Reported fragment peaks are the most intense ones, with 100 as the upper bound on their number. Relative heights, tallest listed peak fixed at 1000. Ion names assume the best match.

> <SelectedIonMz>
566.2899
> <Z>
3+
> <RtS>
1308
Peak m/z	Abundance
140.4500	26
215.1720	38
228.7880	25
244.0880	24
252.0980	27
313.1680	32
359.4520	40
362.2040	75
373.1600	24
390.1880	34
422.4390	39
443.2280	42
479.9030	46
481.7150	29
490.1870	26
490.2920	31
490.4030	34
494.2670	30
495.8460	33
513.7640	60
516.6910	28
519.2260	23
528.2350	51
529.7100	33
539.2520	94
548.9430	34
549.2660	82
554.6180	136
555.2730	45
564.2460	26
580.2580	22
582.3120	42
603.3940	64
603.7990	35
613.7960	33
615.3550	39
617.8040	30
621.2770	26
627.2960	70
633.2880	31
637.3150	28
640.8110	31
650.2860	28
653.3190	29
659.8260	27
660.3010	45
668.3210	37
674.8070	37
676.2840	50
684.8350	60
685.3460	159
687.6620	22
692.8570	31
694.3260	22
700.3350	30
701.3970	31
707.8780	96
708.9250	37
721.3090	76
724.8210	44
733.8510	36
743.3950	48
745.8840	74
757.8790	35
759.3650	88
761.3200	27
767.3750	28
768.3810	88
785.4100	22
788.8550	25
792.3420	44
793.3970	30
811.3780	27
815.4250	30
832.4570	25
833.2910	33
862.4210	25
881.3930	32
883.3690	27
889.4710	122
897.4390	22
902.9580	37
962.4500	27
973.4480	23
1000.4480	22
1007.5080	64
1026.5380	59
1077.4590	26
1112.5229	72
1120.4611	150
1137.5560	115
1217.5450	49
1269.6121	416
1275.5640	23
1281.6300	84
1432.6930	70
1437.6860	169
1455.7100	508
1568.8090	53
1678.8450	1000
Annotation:
m/z 362.2040: y3 +NTK
m/z 490.2920: y4 +K
m/z 603.3940: y5 +L
m/z 832.4570: y7 +DN
m/z 889.4710: y8 +G
m/z 1026.5380: y9 +H
m/z 513.7640: y9(2+)
m/z 1269.6121: y11 +DQ
m/z 684.8350: y12(2+) +V
m/z 1455.7100: y13 +S
m/z 1568.8090: y14 +I
m/z 815.4250: y7-NH3
m/z 1137.5560: y10-NH3
m/z 1437.6860: y13-H2O
m/z 653.3190: b6-H2O
m/z 962.4500: b9-H2O
m/z 481.7150: b9-H2O(2+)
m/z 1077.4590: b10-NH3
m/z 659.8260: b12-NH3(2+)
m/z 1432.6930: b13-NH3
m/z 767.3750: b14-NH3(2+)
Candidate sequences: {"QISVDQHGDNLKNTK": 0.99}
Mods: none
Elemental formula: C70H117N23O26
Theoretical neutral mass: 1695.8540 Da
Precursor mass error: -3.6 ppm
Cleavages seen: 10 of 14
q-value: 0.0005
Protein: Keratin, type II cytoskeletal 4 (KRT4, P19013)
Location: 338-352
Taxon: Homo sapiens
Order taken from the database: D5-Q6, D9-N10, N13-K15

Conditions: organism=Homo sapiens. The peptides come from proteins digested with trypsin. Which instrument? timsTOF Pro 2.